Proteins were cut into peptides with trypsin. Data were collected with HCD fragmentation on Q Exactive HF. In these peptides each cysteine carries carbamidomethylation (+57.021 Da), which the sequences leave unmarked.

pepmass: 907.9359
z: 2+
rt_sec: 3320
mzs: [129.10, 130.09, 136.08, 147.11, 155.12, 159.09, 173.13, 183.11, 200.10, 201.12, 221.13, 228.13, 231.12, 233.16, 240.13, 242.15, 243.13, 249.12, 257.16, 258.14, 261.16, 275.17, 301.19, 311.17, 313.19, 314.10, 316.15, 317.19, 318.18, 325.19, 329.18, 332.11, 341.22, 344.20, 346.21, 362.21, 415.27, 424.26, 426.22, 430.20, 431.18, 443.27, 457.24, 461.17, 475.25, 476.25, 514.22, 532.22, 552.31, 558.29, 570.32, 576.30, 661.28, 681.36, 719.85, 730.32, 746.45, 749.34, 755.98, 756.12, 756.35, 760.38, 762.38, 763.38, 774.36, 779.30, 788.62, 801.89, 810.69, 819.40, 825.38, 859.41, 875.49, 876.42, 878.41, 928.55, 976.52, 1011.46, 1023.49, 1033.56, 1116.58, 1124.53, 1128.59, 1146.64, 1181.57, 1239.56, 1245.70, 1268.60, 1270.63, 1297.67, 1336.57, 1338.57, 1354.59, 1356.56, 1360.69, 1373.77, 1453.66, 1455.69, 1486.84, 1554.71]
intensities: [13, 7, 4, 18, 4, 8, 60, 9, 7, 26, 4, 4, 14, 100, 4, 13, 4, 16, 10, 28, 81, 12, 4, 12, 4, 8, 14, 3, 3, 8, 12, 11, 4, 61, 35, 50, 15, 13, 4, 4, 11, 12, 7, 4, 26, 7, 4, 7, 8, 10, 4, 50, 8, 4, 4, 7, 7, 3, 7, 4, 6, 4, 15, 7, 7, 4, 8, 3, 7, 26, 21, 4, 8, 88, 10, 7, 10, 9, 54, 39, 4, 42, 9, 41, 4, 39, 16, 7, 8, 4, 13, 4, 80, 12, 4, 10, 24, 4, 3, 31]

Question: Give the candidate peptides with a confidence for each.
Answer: LFTVDDTFGGWTQ[Deamidated]AQK
ID confidence: near certain, 99%

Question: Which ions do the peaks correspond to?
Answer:
147.11  y(1)
275.17  y(2)
346.21  y(3)
475.25  y(4)
762.38  y(6)
819.40  y(7)
876.42  y(8)
1023.49  y(9)
1124.53  y(10)
1354.59  y(12)
1453.66  y(13)
1554.71  y(14)
261.16  b(2)
362.21  b(3)
576.30  b(5)
1239.56  b(11)
129.10  y(1)-H2O
130.09  y(1)-NH3
257.16  y(2)-H2O
258.14  y(2)-NH3
329.18  y(3)-NH3
457.24  y(4)-H2O
430.20  y(8)-NH3++
1336.57  y(12)-H2O
344.20  b(3)-H2O
443.27  b(4)-H2O
558.29  b(5)-H2O
774.36  b(7)-H2O
233.16  a(2)
173.13  int(TV-CO)
183.11  int(TV-H2O)
200.10  int(AQ)
201.12  int(TV)
221.13  int(FT-CO)
231.12  int(FT-H2O)
249.12  int(FT)
314.10  int(DDT-H2O)
316.15  int(TVD)
332.11  int(DDT)
431.18  int(TVDD)
159.09  immonium W

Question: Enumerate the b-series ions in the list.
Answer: b2, b3, b5 and b11.

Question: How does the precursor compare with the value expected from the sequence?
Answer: The calculated m/z equals 907.9334; accordingly, the error equals +2.7 ppm.

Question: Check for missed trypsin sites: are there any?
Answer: Zero missed sites.